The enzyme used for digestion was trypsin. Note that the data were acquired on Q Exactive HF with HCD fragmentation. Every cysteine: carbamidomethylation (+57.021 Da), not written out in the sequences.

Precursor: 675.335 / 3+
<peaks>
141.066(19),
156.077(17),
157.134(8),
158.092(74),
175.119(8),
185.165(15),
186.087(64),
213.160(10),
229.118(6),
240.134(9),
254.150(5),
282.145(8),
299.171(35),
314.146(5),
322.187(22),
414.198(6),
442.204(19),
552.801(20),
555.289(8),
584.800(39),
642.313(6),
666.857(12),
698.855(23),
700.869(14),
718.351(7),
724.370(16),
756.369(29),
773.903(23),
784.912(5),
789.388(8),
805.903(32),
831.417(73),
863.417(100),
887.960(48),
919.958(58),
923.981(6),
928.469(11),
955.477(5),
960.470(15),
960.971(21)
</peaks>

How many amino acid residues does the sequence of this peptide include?
Residues: 17.

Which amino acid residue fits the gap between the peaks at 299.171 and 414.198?
Taking the difference yields 115.027, in agreement with aspartate (D), residue mass 115.027.

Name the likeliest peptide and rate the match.
NAIDVDLDARFPVM(+15.99)EFR
Conf.: near certain, 99%

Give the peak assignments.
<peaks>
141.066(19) ?,
156.077(17) ?,
157.134(8) ?,
158.092(74) a_2,
175.119(8) y_1,
185.165(15) ?,
186.087(64) b_2,
213.160(10) ?,
229.118(6) internal-ID,
240.134(9) ?,
254.150(5) ?,
282.145(8) b_3-NH3,
299.171(35) b_3,
314.146(5) ?,
322.187(22) y_2,
414.198(6) b_4,
442.204(19) ?,
552.801(20) y_9-CH4SO^2,
555.289(8) ?,
584.800(39) y_9^2,
642.313(6) y_10^2,
666.857(12) y_11-CH4SO^2,
698.855(23) y_11^2,
700.869(14) ?,
718.351(7) ?,
724.370(16) y_12-CH4SO^2,
756.369(29) y_12^2,
773.903(23) y_13-CH4SO^2,
784.912(5) ?,
789.388(8) ?,
805.903(32) y_13^2,
831.417(73) y_14-CH4SO^2,
863.417(100) y_14^2,
887.960(48) y_15-CH4SO^2,
919.958(58) y_15^2,
923.981(6) ?,
928.469(11) ?,
955.477(5) y_16^2,
960.470(15) ?,
960.971(21) ?
</peaks>

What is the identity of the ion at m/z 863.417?
The annotation at m/z 863.417 is y_14^2, which stands for the last 14 residues (DVDLDARFPVMEFR), charge 2+.

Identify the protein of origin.
Aspartate--tRNA(Asp/Asn) ligase (aspS, Q0KEG8), residues 262 to 278.

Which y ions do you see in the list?
y1, y2, y9, y10, y11, y12, y13, y14, y15 and y16.

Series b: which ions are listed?
b2, b3 and b4.